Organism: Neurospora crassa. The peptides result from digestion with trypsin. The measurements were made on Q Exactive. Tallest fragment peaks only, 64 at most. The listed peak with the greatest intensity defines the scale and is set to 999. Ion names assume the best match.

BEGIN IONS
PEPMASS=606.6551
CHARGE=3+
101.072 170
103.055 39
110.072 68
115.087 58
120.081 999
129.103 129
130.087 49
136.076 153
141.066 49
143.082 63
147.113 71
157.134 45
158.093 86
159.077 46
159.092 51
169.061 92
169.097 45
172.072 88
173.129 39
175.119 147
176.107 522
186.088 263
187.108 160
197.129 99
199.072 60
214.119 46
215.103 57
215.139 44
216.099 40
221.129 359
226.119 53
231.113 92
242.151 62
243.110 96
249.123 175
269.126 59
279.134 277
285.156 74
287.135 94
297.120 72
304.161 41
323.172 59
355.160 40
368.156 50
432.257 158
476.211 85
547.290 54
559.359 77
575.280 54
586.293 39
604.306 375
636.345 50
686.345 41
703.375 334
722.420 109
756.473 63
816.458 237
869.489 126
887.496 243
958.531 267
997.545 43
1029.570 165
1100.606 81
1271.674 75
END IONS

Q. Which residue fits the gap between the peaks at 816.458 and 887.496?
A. The interval measures 71.038 and matches alanine (A), residue mass 71.037.

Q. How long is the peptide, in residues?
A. Peptide length = 18 residues.

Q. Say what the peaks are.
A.
147.113,y1+ +K
432.257,y3+ +RE
703.375,y6+ +VGD
816.458,y7+ +L
887.496,y8+ +A
958.531,y9+ +A
1029.570,y10+ +A
1100.606,y11+ +A
636.345,y13++ +GN
249.123,b2+ +FT
547.290,b5+ +GQL
604.306,b6+ +G
1271.674,b14+
129.103,y1-H2O+
130.087,y1-NH3+
686.345,y6-NH3+
869.489,y8-H2O+
231.113,b2-H2O+
586.293,b6-H2O+
221.129,a2+
115.087,int. AA-CO
141.066,int. TG-H2O
143.082,int. AA
158.093,int. GQ-CO
159.077,int. TG
172.072,int. GN
186.088,int. GQ
214.119,int. AAA
242.151,int. QL
243.110,int. GNA
269.126,int. TGQ-H2O
285.156,int. LGN
287.135,int. TGQ
101.072,immonium Q
120.081,immonium F

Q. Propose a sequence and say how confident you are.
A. FTGQLGNAAAALVGDREK [0.99]

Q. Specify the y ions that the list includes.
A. y1, y3, y6, y7, y8, y9, y10, y11 and y13.

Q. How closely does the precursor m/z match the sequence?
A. Computed m/z 606.6550, giving +0.2 ppm error.

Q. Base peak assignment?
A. The identity of the m/z 120.081 peak is immonium F: the immonium ion of phenylalanine.